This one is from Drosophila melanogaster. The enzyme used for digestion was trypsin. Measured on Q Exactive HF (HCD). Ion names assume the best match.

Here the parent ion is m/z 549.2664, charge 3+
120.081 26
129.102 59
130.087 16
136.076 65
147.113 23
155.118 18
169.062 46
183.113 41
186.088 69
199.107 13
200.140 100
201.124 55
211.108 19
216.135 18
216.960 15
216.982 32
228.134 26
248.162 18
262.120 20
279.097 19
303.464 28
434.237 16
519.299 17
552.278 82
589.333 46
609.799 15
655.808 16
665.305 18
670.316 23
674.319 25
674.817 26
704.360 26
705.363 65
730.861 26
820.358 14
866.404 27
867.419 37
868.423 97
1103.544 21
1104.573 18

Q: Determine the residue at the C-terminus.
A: K, that is, lysine.

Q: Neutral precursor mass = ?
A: 1644.777 Da, calculated as (m/z − 1.00728) × 3.

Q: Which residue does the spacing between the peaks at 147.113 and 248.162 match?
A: The gap amounts to 101.049; the matching residue is threonine (T) at residue mass 101.048.

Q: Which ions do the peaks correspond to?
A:
y1 147.113
y2 248.162
y3 434.237
y9 1103.544
y9 2+ 552.278
y10 2+ 609.799
y11 2+ 674.319
y12 2+ 730.861
b2 186.088
y1-H2O 129.102
y1-NH3 130.087
y11-H2O 2+ 665.305
b2-NH3 169.062
int PATRED 670.316
y11 2+ M+1 674.817

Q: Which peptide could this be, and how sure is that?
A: GQIEDPATREDWTK
Confidence: high, 99%
Close rivals: none

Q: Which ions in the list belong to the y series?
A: y1, y2, y3, y9, y10, y11 and y12.